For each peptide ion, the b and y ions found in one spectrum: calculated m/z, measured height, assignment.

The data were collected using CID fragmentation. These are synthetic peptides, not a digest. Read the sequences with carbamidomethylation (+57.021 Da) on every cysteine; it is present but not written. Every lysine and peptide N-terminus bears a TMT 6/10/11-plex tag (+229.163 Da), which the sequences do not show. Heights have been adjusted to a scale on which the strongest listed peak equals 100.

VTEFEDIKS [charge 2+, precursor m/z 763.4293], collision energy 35
329.239/17 = b1+;
430.286/11 = b2+;
463.308/16 = y2+;
548.790/1 = y7++;
559.329/23 = b3+;
576.392/84 = y3+;
599.314/6 = y8++;
691.419/18 = y4+;
706.397/11 = b4+;
710.908/57 = b8++;
820.461/11 = y5+;
835.440/17 = b5+;
950.467/100 = b6+;
967.530/25 = y6+;
1063.551/14 = b7+;
1096.572/10 = y7+;
1197.620/43 = y8+

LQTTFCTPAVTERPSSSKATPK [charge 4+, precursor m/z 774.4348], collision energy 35
343.254/6 = b1+;
376.276/7 = y1+;
471.313/6 = b2+;
473.328/14 = y2+;
501.839/2 = y5++;
506.312/12 = y10+++;
545.355/2 = y6++;
572.361/6 = b3+;
574.376/2 = y3+;
588.871/1 = y7++;
616.031/3 = y13+++;
632.387/3 = y8++;
639.711/3 = y14+++;
645.413/6 = y4+;
672.061/33 = y15+++;
673.408/12 = b4+;
680.914/18 = y9++;
705.744/5 = y16+++;
758.964/25 = y10++;
808.110/9 = y18+++;
817.442/7 = b18+++;
820.477/8 = b5+;
823.486/2 = y11++;
841.793/10 = y19+++;
867.956/6 = b13++;
874.009/10 = y12++;
875.475/27 = y20+++;
907.154/3 = b21+++;
916.482/2 = b14++;
918.162/19 = y21+++;
923.544/7 = y13++;
959.062/3 = y14++;
959.998/7 = b15++;
980.507/100 = b6+;
1002.671/2 = y5+;
1003.514/2 = b16++;
1007.589/23 = y15++;
1047.030/3 = b17++;
1058.112/5 = y16++;
1081.555/14 = b7+;
1089.703/2 = y6+;
1138.128/7 = y17++;
1211.662/4 = y18++;
1249.645/2 = b9+;
1262.186/3 = y19++;
1263.767/2 = y8+;
1311.702/2 = b20++;
1312.710/3 = y20++;
1348.713/2 = b10+;
1360.820/1 = y9+;
1578.803/2 = b12+

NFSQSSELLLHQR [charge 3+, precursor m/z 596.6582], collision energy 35
175.119/4 = y1+;
220.622/6 = y3++;
277.164/10 = y4++;
303.178/33 = y2+;
333.706/5 = y5++;
344.213/12 = b1+;
390.248/24 = y6++;
440.236/95 = y3+;
454.769/9 = y7++;
491.282/14 = b2+;
498.285/19 = y8++;
541.801/12 = y9++;
553.320/100 = y4+;
578.314/23 = b3+;
605.831/5 = y10++;
649.347/5 = y11++;
666.405/64 = y5+;
706.372/29 = b4+;
722.881/4 = y12++;
743.399/28 = b11++;
779.489/29 = y6+;
793.404/21 = b5+;
807.428/31 = b12++;
880.436/7 = b6+;
908.531/10 = y7+;
995.563/8 = y8+;
1009.479/54 = b7+;
1082.595/4 = y9+;
1122.563/15 = b8+;
1235.647/4 = b9+;
1348.731/7 = b10+